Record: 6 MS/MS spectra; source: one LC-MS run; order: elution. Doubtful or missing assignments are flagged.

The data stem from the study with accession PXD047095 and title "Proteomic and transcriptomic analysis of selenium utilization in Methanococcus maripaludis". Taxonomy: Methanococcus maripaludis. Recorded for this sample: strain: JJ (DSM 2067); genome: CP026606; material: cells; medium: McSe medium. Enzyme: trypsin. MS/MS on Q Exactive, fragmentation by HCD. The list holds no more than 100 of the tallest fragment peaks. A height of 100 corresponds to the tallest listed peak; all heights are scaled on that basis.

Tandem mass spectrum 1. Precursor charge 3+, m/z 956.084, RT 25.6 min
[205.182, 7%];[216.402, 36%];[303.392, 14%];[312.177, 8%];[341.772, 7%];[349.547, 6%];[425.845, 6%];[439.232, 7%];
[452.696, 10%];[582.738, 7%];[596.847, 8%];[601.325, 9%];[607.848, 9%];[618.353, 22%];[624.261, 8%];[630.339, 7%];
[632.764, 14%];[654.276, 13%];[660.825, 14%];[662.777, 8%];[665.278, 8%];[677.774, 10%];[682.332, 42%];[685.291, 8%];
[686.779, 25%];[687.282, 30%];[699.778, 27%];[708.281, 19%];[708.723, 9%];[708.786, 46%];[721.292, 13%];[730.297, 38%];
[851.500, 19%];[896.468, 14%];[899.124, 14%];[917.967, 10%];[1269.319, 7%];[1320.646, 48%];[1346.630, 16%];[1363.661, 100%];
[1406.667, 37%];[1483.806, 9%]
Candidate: not identified

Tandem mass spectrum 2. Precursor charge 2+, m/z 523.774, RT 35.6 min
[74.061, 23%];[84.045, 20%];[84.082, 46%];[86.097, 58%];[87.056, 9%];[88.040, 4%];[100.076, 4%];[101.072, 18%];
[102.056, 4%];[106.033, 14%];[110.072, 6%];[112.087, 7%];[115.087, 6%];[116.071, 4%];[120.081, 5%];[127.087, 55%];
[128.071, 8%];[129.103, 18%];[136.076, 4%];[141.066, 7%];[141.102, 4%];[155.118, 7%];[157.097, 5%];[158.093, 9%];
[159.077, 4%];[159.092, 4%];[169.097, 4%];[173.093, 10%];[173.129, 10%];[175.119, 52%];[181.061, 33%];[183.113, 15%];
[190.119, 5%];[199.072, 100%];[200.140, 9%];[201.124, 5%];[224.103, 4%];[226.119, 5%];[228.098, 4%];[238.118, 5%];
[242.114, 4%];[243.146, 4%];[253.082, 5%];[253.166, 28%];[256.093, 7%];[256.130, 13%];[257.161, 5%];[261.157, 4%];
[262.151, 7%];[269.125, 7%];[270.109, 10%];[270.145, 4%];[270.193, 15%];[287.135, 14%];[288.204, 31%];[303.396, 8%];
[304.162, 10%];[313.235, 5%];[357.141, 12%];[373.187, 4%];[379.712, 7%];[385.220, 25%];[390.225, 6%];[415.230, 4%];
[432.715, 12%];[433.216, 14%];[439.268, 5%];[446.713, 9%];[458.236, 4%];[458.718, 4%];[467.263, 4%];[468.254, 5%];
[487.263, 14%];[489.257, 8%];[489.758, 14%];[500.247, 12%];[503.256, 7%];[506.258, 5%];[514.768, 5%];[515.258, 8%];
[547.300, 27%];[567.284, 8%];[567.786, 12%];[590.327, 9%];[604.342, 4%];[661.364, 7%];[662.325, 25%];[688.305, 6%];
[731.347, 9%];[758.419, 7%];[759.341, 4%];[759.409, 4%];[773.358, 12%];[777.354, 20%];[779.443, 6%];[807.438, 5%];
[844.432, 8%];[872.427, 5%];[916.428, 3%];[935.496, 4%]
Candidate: LRDDSWVR - very high, 98%
Ions assigned:
86.097 → Imm-L/I
175.119 → y_1
253.166 → b_2-NH3
547.300 → y_4
662.325 → y_5
385.220 → b_3
777.354 → y_6
270.193 → b_2
773.358 → b_6
500.247 → b_4
158.093 → y_1-NH3
844.432 → a_7
515.258 → prec-NH3 2+
112.087 → Imm-R-NH3
872.427 → b_7
257.161 → y_2-NH3
514.768 → prec-H2O 2+
88.040 → Imm-D
373.187 → internal-SWV
159.092 → Imm-W
458.718 → y_7-NH3 2+
242.114 → b_4-NH3 2+
759.341 → y_6-H2O
916.428 → y_7-NH3

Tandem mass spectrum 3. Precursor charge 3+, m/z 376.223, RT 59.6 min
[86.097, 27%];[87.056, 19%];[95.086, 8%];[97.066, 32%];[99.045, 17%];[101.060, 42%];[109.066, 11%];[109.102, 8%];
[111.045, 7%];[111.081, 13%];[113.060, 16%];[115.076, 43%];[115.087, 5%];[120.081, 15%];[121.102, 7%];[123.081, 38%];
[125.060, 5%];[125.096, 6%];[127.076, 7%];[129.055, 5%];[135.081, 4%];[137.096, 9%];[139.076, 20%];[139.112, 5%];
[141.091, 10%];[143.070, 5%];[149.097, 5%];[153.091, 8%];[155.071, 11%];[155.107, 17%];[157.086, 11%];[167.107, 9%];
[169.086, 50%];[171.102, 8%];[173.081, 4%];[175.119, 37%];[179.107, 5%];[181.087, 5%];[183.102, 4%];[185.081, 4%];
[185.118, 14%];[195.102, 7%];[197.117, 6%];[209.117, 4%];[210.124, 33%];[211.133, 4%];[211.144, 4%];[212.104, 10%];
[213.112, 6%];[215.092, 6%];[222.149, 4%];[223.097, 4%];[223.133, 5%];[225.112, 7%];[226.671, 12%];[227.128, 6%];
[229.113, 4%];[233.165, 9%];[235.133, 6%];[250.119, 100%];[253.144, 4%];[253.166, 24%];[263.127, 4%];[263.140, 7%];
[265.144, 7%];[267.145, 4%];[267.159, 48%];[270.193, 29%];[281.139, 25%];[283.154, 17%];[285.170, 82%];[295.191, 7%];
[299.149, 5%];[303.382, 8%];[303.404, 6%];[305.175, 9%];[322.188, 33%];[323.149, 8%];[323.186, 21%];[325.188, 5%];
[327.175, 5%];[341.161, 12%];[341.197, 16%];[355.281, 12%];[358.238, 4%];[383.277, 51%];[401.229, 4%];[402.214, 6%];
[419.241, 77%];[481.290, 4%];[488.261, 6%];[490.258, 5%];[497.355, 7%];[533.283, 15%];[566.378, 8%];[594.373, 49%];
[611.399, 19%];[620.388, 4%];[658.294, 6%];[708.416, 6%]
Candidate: LRIPNNPFR - very high, 99%
Ions assigned:
419.241 → y_3
383.277 → b_3
594.373 → b_5
175.119 → y_1
322.188 → y_2
210.124 → y_3 2+
270.193 → b_2
86.097 → Imm-L/I
253.166 → b_2-NH3
87.056 → Imm-N
533.283 → y_4
120.081 → Imm-F
355.281 → a_3
566.378 → a_5
402.214 → y_3-NH3
708.416 → b_6
325.188 → internal-IPN
401.229 → y_3-H2O
267.145 → y_4 2+
481.290 → internal-RIPN

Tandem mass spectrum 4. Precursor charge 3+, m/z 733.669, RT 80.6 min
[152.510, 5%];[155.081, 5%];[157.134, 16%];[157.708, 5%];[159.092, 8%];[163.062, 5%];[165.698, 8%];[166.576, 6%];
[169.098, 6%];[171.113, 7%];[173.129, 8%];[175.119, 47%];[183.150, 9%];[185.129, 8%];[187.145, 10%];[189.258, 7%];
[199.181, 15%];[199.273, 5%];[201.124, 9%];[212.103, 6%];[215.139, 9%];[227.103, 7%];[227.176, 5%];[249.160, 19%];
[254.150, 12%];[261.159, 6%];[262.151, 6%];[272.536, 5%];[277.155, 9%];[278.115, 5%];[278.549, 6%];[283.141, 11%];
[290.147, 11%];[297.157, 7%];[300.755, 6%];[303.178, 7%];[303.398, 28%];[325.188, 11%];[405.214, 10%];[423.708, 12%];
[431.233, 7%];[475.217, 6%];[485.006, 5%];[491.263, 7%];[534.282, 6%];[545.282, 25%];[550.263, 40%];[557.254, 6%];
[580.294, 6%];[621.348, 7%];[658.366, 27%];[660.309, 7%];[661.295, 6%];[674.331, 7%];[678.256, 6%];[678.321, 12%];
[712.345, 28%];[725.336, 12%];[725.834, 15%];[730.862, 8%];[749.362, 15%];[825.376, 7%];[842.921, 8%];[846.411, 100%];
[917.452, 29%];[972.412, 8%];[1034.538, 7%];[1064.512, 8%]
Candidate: YIQFADSM(ox)YFAPAQPYDR - very high, 99%
Ions assigned:
846.411 → y_7
175.119 → y_1
550.263 → y_4
917.452 → y_8
249.160 → a_2
749.362 → y_6
678.321 → y_5
423.708 → y_7 2+
290.147 → y_2
405.214 → b_3
277.155 → b_2
972.412 → b_8
1064.512 → y_9
825.376 → b_7
297.157 → internal-PAQ
660.309 → y_5-H2O
169.098 → internal-AP
661.295 → y_5-NH3

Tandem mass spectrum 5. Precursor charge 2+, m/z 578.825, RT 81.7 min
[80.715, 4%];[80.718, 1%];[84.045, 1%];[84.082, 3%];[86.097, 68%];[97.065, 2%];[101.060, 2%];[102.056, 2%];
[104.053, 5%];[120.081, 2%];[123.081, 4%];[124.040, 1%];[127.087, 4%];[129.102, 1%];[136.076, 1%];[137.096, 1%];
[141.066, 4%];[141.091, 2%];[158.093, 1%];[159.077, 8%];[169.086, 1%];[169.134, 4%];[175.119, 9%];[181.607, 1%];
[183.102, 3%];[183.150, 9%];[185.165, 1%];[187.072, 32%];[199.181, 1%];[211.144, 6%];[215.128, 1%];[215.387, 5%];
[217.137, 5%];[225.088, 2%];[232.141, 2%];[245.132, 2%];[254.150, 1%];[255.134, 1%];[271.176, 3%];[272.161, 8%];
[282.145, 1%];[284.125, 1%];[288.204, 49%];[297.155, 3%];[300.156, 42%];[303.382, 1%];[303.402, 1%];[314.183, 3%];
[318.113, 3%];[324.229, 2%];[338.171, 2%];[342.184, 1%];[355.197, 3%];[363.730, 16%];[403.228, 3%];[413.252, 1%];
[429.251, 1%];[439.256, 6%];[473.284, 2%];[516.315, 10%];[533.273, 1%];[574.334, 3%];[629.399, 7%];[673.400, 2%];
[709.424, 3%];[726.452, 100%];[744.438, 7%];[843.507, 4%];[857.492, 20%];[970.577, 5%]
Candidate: GEIMPIIDLR - very high, 99%
Ions assigned:
726.452 → y_6
86.097 → Imm-L/I
288.204 → y_2
300.156 → b_3
187.072 → b_2
857.492 → y_7
363.730 → y_6 2+
516.315 → y_4
175.119 → y_1
183.150 → internal-PI-CO
272.161 → a_3
159.077 → a_2
629.399 → y_5
211.144 → internal-PI
439.256 → internal-PIID
104.053 → Imm-M
217.137 → internal-IM-CO
970.577 → y_8
709.424 → y_6-NH3
403.228 → y_3
271.176 → y_2-NH3
324.229 → internal-PII
245.132 → internal-IM
102.056 → Imm-E
84.045 → Imm-E-H2O
282.145 → b_3-H2O
342.184 → internal-IMP
429.251 → y_7 2+
158.093 → y_1-NH3

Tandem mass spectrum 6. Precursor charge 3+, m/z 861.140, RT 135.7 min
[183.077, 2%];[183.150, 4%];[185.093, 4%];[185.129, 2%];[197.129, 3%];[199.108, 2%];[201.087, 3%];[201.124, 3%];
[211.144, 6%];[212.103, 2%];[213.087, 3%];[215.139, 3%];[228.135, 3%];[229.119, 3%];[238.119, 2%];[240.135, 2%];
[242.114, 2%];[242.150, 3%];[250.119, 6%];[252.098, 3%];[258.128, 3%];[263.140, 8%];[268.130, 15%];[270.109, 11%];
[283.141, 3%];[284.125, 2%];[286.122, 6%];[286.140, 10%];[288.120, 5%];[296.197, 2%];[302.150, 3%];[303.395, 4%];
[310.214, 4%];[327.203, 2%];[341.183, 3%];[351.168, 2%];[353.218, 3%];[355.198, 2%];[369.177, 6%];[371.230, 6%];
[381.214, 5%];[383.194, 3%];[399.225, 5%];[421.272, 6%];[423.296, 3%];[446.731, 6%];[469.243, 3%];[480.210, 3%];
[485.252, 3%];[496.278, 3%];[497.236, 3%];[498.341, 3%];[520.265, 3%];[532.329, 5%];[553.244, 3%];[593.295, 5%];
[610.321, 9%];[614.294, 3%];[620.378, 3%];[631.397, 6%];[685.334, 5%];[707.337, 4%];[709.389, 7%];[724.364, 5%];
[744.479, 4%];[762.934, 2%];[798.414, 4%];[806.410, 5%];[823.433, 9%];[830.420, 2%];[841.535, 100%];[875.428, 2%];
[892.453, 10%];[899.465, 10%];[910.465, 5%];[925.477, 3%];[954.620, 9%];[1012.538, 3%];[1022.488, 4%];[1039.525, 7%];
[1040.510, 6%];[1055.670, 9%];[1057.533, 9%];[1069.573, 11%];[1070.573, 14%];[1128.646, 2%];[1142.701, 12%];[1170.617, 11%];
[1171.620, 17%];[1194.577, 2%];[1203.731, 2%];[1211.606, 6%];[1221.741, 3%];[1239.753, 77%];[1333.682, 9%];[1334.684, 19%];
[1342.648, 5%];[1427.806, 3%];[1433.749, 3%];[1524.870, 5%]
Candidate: NPDGLLNVSFPGMPSTIPLVILMR - very high, 99%
Ions assigned:
841.535 → y_7
1239.753 → y_11
1142.701 → y_10
270.109 → internal-PDG
286.140 → internal-DGL
892.453 → b_9-H2O
954.620 → y_8
823.433 → b_8
1055.670 → y_9
1057.533 → b_10
610.321 → b_6
1039.525 → b_10-H2O
1040.510 → b_10-NH3
421.272 → y_7 2+
1211.606 → b_12
631.397 → y_5
286.122 → internal-PGM
211.144 → internal-IP
1342.648 → b_13
910.465 → b_9
724.364 → b_7
593.295 → b_6-NH3
1524.870 → y_14
532.329 → y_4
399.225 → internal-DGLL
806.410 → b_8-NH3
310.214 → internal-PLV
183.150 → internal-IP-CO
185.093 → internal-PS
707.337 → b_7-NH3
744.479 → y_6
496.278 → internal-PDGLL
497.236 → b_5
480.210 → b_5-NH3
215.139 → internal-TI
1221.741 → y_11-H2O
197.129 → internal-TI-H2O
620.378 → y_11 2+
1427.806 → y_13
302.150 → internal-FPG
423.296 → internal-IPLV
383.194 → internal-PDGL
213.087 → internal-PD
228.135 → internal-LN
469.243 → a_5
762.934 → y_14 2+
1194.577 → b_12-NH3
212.103 → b_2
327.203 → internal-LNV